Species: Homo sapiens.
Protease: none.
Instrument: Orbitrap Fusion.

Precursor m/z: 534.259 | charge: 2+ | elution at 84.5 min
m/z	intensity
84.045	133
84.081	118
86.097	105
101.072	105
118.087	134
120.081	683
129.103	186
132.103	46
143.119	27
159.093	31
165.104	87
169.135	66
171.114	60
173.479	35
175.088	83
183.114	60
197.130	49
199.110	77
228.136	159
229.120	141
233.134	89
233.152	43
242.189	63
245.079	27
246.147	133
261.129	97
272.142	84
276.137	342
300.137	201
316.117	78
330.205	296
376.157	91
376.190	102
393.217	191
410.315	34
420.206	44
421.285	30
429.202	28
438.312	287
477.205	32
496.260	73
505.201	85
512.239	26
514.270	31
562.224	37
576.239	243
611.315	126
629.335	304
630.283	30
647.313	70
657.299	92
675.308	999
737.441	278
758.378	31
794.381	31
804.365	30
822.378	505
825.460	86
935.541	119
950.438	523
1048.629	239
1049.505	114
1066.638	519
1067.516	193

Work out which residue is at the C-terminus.
The residue is valine (V).

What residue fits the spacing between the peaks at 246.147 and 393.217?
Observed difference: 147.070. Matching residue: phenylalanine (F). Residue mass: 147.068.

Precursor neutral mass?
Subtract 1.00728 from the m/z and multiply the result by 2: 1066.503 Da.

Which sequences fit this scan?
M[Oxidation]LDEAVFQV 0.99

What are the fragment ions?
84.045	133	Imm-E-H2O
84.081	118	?
86.097	105	Imm-L/I
101.072	105	Imm-Q
118.087	134	y1
120.081	683	Imm-F
129.103	186	?
132.103	46	?
143.119	27	internal AV-CO
159.093	31	?
165.104	87	?
169.135	66	?
171.114	60	internal AV
173.479	35	?
175.088	83	?
183.114	60	?
197.130	49	b2-CH4SO
199.110	77	?
228.136	159	y2-H2O
229.120	141	y2-NH3
233.134	89	a2
233.152	43	?
242.189	63	?
245.079	27	internal DE
246.147	133	y2
261.129	97	b2
272.142	84	?
276.137	342	internal FQ
300.137	201	?
316.117	78	internal DEA
330.205	296	?
376.157	91	b3
376.190	102	y3-NH3
393.217	191	y3
410.315	34	?
420.206	44	?
421.285	30	?
429.202	28	internal LDEA
438.312	287	?
477.205	32	a4
496.260	73	?
505.201	85	b4
512.239	26	b5-CH4SO
514.270	31	?
562.224	37	?
576.239	243	b5
611.315	126	?
629.335	304	?
630.283	30	?
647.313	70	a6
657.299	92	b6-H2O
675.308	999	b6
737.441	278	?
758.378	31	b7-CH4SO
794.381	31	a7
804.365	30	b7-H2O
822.378	505	b7
825.460	86	?
935.541	119	?
950.438	523	b8
1048.629	239	?
1049.505	114	?
1066.638	519	?
1067.516	193	precursor

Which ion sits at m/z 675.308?
What appears at m/z 675.308 is b6, namely the first 6 residues (MLDEAV), charge 1+.

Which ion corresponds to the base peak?
m/z 675.308 is due to b6, that is, the first 6 residues (MLDEAV), charge 1+.

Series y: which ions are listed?
y1, y2 and y3.